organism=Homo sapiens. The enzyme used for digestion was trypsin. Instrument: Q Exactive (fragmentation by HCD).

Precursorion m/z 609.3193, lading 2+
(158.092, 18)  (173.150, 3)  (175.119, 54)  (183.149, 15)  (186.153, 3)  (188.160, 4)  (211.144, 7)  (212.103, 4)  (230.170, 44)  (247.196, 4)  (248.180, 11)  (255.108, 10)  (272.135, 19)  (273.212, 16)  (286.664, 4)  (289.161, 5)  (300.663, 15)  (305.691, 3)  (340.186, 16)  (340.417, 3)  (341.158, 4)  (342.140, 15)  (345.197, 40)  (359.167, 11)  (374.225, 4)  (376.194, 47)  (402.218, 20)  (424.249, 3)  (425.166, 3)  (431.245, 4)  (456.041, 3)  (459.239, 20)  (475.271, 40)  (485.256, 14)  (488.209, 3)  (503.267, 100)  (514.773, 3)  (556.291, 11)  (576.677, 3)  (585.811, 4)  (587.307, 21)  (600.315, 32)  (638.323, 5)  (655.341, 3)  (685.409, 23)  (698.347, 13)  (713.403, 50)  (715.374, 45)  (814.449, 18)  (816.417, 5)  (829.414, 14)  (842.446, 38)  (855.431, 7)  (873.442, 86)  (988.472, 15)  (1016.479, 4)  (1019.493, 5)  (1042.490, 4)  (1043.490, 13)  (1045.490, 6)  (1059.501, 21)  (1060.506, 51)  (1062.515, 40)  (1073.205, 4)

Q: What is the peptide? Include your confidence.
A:
1. (tmt)-DGTPLESNR (confidence 99%)

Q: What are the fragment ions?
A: 158.092: y1-NH3 | 175.119: y1 | 183.149: internal-PL-CO | 211.144: internal-PL | 230.170: cleaved tag | 272.135: y2-NH3 | 289.161: y2 | 340.186: internal-PLE | 345.197: b1 | 359.167: y3-NH3 | 374.225: a2 | 376.194: y3 | 402.218: b2 | 475.271: a3 | 485.256: b3-H2O | 488.209: y4-NH3 | 503.267: b3 | 600.315: b4 | 685.409: a5 | 698.347: y6-NH3 | 713.403: b5 | 715.374: y6 | 814.449: a6 | 816.417: y7 | 842.446: b6 | 855.431: y8-H2O | 873.442: y8

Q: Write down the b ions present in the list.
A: b1, b2, b3, b4, b5 and b6.

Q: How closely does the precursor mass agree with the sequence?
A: Against the calculated m/z of 609.3198, the error is -0.8 ppm.

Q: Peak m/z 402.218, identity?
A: m/z 402.218 is labelled b2, which refers to the first 2 residues (DG), charge 1+.